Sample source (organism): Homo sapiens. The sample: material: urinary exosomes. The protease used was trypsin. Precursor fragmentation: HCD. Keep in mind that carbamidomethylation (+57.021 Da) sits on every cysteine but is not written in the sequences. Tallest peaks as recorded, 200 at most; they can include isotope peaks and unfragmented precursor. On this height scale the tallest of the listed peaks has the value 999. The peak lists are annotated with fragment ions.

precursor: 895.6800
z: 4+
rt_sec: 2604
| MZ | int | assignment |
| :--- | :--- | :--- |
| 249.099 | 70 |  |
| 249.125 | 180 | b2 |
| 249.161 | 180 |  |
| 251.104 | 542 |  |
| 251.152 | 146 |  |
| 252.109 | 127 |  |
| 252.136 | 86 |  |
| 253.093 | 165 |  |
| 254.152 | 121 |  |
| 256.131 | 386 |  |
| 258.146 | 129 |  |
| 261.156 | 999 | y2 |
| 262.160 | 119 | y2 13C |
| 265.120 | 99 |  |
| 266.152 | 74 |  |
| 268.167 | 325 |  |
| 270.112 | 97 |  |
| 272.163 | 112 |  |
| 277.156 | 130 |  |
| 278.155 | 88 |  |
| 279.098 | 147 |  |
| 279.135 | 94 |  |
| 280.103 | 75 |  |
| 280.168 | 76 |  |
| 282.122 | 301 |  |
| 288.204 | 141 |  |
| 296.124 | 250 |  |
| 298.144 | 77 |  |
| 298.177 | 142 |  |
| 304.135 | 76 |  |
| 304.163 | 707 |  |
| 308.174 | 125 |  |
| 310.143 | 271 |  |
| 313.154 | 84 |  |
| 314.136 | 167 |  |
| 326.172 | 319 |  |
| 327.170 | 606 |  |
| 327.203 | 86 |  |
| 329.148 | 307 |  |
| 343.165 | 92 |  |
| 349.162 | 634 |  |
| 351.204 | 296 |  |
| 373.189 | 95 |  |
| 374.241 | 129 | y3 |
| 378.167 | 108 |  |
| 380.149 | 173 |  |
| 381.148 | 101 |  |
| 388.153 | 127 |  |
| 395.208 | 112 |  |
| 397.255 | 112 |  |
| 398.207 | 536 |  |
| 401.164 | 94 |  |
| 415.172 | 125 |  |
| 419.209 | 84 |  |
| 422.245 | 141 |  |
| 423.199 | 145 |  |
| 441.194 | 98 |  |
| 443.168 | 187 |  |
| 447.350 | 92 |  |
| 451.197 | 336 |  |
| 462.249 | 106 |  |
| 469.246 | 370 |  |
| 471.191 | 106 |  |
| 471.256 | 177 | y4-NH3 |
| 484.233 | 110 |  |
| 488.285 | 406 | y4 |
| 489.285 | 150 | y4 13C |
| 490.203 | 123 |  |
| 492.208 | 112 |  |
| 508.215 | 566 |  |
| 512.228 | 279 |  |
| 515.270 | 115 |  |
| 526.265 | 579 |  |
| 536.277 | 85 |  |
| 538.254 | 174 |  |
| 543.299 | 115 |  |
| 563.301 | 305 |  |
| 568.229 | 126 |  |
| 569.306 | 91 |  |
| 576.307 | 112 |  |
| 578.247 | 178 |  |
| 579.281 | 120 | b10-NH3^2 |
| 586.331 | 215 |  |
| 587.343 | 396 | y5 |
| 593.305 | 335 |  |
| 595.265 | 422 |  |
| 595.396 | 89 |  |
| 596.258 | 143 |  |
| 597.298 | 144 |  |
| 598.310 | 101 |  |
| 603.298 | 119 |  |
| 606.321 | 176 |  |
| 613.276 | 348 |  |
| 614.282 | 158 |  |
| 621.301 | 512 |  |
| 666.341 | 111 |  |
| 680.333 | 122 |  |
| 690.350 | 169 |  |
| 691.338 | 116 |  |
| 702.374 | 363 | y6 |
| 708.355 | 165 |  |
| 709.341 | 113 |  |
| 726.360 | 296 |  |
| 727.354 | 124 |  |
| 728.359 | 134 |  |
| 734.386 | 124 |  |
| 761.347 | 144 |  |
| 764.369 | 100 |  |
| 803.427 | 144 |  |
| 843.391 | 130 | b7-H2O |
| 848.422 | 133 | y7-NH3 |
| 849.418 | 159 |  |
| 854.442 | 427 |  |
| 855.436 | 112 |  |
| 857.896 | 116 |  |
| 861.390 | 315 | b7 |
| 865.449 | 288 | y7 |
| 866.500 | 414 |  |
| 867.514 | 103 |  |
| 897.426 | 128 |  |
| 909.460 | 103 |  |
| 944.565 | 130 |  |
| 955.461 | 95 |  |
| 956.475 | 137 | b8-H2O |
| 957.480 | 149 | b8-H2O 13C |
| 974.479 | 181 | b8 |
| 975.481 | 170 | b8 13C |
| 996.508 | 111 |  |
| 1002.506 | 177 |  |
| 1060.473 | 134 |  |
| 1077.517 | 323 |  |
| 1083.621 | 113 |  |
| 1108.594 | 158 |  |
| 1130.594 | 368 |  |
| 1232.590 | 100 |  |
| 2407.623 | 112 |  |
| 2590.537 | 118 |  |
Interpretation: TFPNHYTIVTGLYPESHGIIDNNMYDVNLNK
Confidence in the match: 90%
Modified residues: none
Calculated mass: 3578.7140 Da
Cleavages seen: 9 of 30
Species: Homo sapiens
Neutral mass: 3578.691 Da